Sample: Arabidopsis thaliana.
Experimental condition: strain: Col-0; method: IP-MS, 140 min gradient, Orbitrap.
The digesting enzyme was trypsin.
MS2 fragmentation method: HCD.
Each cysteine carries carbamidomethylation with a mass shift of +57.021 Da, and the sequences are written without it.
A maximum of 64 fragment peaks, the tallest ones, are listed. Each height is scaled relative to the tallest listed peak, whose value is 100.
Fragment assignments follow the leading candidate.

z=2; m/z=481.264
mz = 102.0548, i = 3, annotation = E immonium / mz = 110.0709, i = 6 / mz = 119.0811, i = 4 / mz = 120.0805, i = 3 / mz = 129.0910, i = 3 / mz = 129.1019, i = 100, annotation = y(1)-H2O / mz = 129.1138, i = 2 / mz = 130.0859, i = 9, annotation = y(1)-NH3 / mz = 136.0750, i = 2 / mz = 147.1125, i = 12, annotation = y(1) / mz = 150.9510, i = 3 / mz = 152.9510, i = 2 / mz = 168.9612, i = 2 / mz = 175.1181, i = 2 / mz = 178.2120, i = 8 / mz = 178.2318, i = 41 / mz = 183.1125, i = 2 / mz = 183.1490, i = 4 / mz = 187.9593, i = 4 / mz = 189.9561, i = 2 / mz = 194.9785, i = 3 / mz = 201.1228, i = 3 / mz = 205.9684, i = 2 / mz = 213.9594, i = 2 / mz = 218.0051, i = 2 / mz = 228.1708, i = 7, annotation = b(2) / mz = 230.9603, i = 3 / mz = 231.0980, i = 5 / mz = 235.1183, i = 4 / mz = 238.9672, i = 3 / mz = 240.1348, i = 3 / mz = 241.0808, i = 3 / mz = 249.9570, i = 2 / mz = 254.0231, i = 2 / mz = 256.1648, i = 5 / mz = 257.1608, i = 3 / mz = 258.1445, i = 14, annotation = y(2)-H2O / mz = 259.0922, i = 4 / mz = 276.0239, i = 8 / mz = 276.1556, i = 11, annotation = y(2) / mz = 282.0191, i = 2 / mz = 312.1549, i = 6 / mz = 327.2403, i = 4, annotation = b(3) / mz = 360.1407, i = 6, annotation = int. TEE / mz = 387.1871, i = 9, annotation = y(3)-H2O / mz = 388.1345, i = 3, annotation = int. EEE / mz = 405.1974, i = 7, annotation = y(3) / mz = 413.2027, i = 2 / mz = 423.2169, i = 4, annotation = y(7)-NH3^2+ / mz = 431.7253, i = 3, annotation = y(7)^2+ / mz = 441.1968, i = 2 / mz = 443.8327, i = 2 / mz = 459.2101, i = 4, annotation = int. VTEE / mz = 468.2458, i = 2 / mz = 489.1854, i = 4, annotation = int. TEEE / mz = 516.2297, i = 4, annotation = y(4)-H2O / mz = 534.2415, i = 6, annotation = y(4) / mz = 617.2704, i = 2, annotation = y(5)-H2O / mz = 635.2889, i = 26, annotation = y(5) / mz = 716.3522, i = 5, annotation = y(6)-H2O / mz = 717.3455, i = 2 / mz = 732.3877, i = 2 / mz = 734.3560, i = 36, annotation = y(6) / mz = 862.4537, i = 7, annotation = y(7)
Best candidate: VKVTEEEK
Certainty: 99%
Backbone bonds with an ion: 7 of 7
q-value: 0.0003
Precursor neutral mass: 960.513 Da